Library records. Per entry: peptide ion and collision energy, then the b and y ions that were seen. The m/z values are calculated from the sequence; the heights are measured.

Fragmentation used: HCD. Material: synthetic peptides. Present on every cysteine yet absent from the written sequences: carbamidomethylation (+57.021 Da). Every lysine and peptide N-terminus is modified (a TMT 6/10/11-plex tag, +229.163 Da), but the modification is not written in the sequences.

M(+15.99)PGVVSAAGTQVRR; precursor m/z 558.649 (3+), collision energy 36
MZ: 166.1137; abundance: 2; id: y2 2+
MZ: 175.1190; abundance: 41; id: y1
MZ: 215.6479; abundance: 1; id: y3 2+
MZ: 279.6772; abundance: 2; id: y4 2+
MZ: 330.2010; abundance: 3; id: y5 2+
MZ: 331.2201; abundance: 2; id: y2
MZ: 358.7117; abundance: 6; id: y6 2+
MZ: 377.2056; abundance: 21; id: b1
MZ: 394.2303; abundance: 9; id: y7 2+
MZ: 429.7488; abundance: 7; id: y8 2+
MZ: 473.2649; abundance: 9; id: y9 2+
MZ: 474.2584; abundance: 1; id: b2
MZ: 522.7991; abundance: 8; id: y10 2+
MZ: 572.3333; abundance: 4; id: y11 2+
MZ: 600.8440; abundance: 3; id: y12 2+
MZ: 630.3483; abundance: 27; id: b4
MZ: 649.3704; abundance: 100; id: y13 2+
MZ: 659.3947; abundance: 4; id: y5
MZ: 716.4162; abundance: 12; id: y6
MZ: 729.4167; abundance: 12; id: b5
MZ: 750.4137; abundance: 6; id: b13 2+
MZ: 787.4533; abundance: 9; id: y7
MZ: 816.4487; abundance: 4; id: b6
MZ: 858.4904; abundance: 5; id: y8
MZ: 887.4858; abundance: 3; id: b7
MZ: 945.5225; abundance: 10; id: y9
MZ: 958.5229; abundance: 1; id: b8
MZ: 1044.5908; abundance: 3; id: y10
MZ: 1297.7335; abundance: 2; id: y13

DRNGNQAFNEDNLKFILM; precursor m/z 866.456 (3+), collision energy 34
MZ: 150.0583; abundance: 11; id: y1
MZ: 263.1424; abundance: 18; id: y2
MZ: 336.6850; abundance: 5; id: b4 2+
MZ: 345.1971; abundance: 63; id: b1
MZ: 393.7064; abundance: 10; id: b5 2+
MZ: 457.7357; abundance: 58; id: b6 2+
MZ: 493.2543; abundance: 63; id: b7 2+
MZ: 501.2982; abundance: 5; id: b2
MZ: 566.7885; abundance: 42; id: b8 2+
MZ: 623.8099; abundance: 47; id: b9 2+
MZ: 688.3312; abundance: 18; id: b10 2+
MZ: 745.8447; abundance: 100; id: b11 2+
MZ: 786.4056; abundance: 10; id: b5
MZ: 802.8661; abundance: 60; id: b12 2+
MZ: 859.4082; abundance: 21; id: b13 2+
MZ: 880.5527; abundance: 19; id: y5
MZ: 914.4642; abundance: 10; id: b6
MZ: 985.5013; abundance: 15; id: b7
MZ: 1038.0371; abundance: 18; id: b14 2+
MZ: 1107.6798; abundance: 10; id: y7
MZ: 1111.5714; abundance: 16; id: b15 2+
MZ: 1490.6821; abundance: 7; id: b11

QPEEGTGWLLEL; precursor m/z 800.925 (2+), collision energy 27
MZ: 132.1019; abundance: 4; id: y1
MZ: 261.1445; abundance: 21; id: y2
MZ: 358.2288; abundance: 18; id: b1
MZ: 374.2286; abundance: 23; id: y3
MZ: 487.3126; abundance: 7; id: y4
MZ: 584.3242; abundance: 10; id: b3
MZ: 713.3668; abundance: 19; id: b4
MZ: 770.3882; abundance: 13; id: b5
MZ: 871.4359; abundance: 24; id: b6
MZ: 928.4573; abundance: 82; id: b7
MZ: 1114.5366; abundance: 100; id: b8
MZ: 1227.6207; abundance: 76; id: b9
MZ: 1340.7048; abundance: 27; id: b10

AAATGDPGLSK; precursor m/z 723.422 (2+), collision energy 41
MZ: 301.2073; abundance: 29; id: b1
MZ: 372.2444; abundance: 27; id: b2
MZ: 376.2757; abundance: 20; id: y1
MZ: 443.2816; abundance: 21; id: b3
MZ: 463.3078; abundance: 18; id: y2
MZ: 544.3292; abundance: 11; id: b4
MZ: 601.3507; abundance: 8; id: b5
MZ: 633.4133; abundance: 7; id: y4
MZ: 716.3776; abundance: 71; id: b6
MZ: 730.4661; abundance: 100; id: y5
MZ: 870.4518; abundance: 2; id: b8
MZ: 902.5145; abundance: 2; id: y7
MZ: 1003.5621; abundance: 3; id: y8
MZ: 1074.5992; abundance: 3; id: y9
MZ: 1145.6364; abundance: 4; id: y10

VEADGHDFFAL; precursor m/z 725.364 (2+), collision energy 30
MZ: 329.2386; abundance: 1; id: b1
MZ: 419.7165; abundance: 8; id: b6 2+
MZ: 458.2812; abundance: 1; id: b2
MZ: 477.2299; abundance: 100; id: b7 2+
MZ: 550.7642; abundance: 59; id: b8 2+
MZ: 624.2983; abundance: 29; id: b9 2+
MZ: 644.3453; abundance: 6; id: b4
MZ: 659.8169; abundance: 16; id: b10 2+
MZ: 701.3668; abundance: 5; id: b5
MZ: 838.4257; abundance: 3; id: b6
MZ: 953.4526; abundance: 3; id: b7

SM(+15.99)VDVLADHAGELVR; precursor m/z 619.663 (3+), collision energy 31
MZ: 175.1190; abundance: 24; id: y1
MZ: 274.1874; abundance: 2; id: y2
MZ: 387.2714; abundance: 13; id: y3
MZ: 391.2194; abundance: 66; id: y7 2+
MZ: 448.7329; abundance: 27; id: y8 2+
MZ: 464.2376; abundance: 5; id: b2
MZ: 484.2514; abundance: 29; id: y9 2+
MZ: 516.3140; abundance: 4; id: y4
MZ: 540.7935; abundance: 22; id: y10 2+
MZ: 563.3060; abundance: 7; id: b3
MZ: 573.3355; abundance: 81; id: y5
MZ: 590.3276; abundance: 40; id: y11 2+
MZ: 607.3079; abundance: 43; id: b9 2+
MZ: 642.8264; abundance: 21; id: b10 2+
MZ: 644.3726; abundance: 100; id: y6
MZ: 647.8411; abundance: 1; id: y12 2+
MZ: 671.3372; abundance: 5; id: b11 2+
MZ: 678.3330; abundance: 58; id: b4
MZ: 735.8585; abundance: 19; id: b12 2+
MZ: 777.4014; abundance: 67; id: b5
MZ: 781.4315; abundance: 44; id: y7
MZ: 792.4005; abundance: 13; id: b13 2+
MZ: 841.9347; abundance: 8; id: b14 2+
MZ: 890.4855; abundance: 18; id: b6
MZ: 896.4584; abundance: 45; id: y8
MZ: 961.5226; abundance: 11; id: b7
MZ: 967.4955; abundance: 51; id: y9
MZ: 1076.5496; abundance: 43; id: b8
MZ: 1080.5796; abundance: 16; id: y10

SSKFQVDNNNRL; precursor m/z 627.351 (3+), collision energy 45
MZ: 132.1019; abundance: 3; id: y1
MZ: 288.2030; abundance: 13; id: y2
MZ: 317.2022; abundance: 26; id: b1
MZ: 381.2497; abundance: 35; id: b3 2+
MZ: 402.2459; abundance: 9; id: y3
MZ: 404.2343; abundance: 16; id: b2
MZ: 454.7839; abundance: 41; id: b4 2+
MZ: 516.2889; abundance: 9; id: y4
MZ: 518.8132; abundance: 68; id: b5 2+
MZ: 568.3474; abundance: 13; id: b6 2+
MZ: 625.8609; abundance: 61; id: b7 2+
MZ: 630.3318; abundance: 100; id: y5
MZ: 682.8824; abundance: 18; id: b8 2+
MZ: 739.9038; abundance: 10; id: b9 2+
MZ: 745.3588; abundance: 17; id: y6
MZ: 761.4922; abundance: 3; id: b3
MZ: 796.9253; abundance: 10; id: b10 2+
MZ: 844.4272; abundance: 12; id: y7
MZ: 972.4857; abundance: 10; id: y8
MZ: 1119.5542; abundance: 8; id: y9

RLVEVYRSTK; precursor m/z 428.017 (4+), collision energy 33
MZ: 193.6393; abundance: 24; id: b1 2+
MZ: 250.1813; abundance: 4; id: b2 2+
MZ: 299.7155; abundance: 4; id: b3 2+
MZ: 360.7319; abundance: 5; id: y4 2+
MZ: 364.2368; abundance: 41; id: b4 2+
MZ: 376.2757; abundance: 89; id: y1
MZ: 382.5713; abundance: 30; id: b7 3+
MZ: 411.5819; abundance: 4; id: b8 3+
MZ: 413.7710; abundance: 51; id: b5 2+
MZ: 442.2636; abundance: 38; id: y5 2+
MZ: 445.2645; abundance: 7; id: b9 3+
MZ: 477.3234; abundance: 32; id: y2
MZ: 491.7978; abundance: 70; id: y6 2+
MZ: 495.3027; abundance: 27; id: b6 2+
MZ: 556.3191; abundance: 100; id: y7 2+
MZ: 564.3555; abundance: 38; id: y3
MZ: 573.3533; abundance: 3; id: b7 2+
MZ: 605.8533; abundance: 22; id: y8 2+
MZ: 662.3953; abundance: 13; id: y9 2+
MZ: 667.3931; abundance: 3; id: b9 2+
MZ: 727.4664; abundance: 3; id: b4
MZ: 826.5348; abundance: 3; id: b5

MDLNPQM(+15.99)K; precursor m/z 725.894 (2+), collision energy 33
MZ: 361.2107; abundance: 22; id: b1
MZ: 374.7149; abundance: 3; id: y4 2+
MZ: 376.2757; abundance: 26; id: y1
MZ: 476.2376; abundance: 97; id: b2
MZ: 523.3112; abundance: 6; id: y2
MZ: 589.3217; abundance: 33; id: b3
MZ: 651.3697; abundance: 20; id: y3
MZ: 703.3646; abundance: 100; id: b4
MZ: 748.4225; abundance: 38; id: y4
MZ: 800.4174; abundance: 4; id: b5
MZ: 862.4654; abundance: 8; id: y5
MZ: 928.4760; abundance: 12; id: b6
MZ: 975.5494; abundance: 13; id: y6
MZ: 1075.5114; abundance: 2; id: b7
MZ: 1090.5764; abundance: 5; id: y7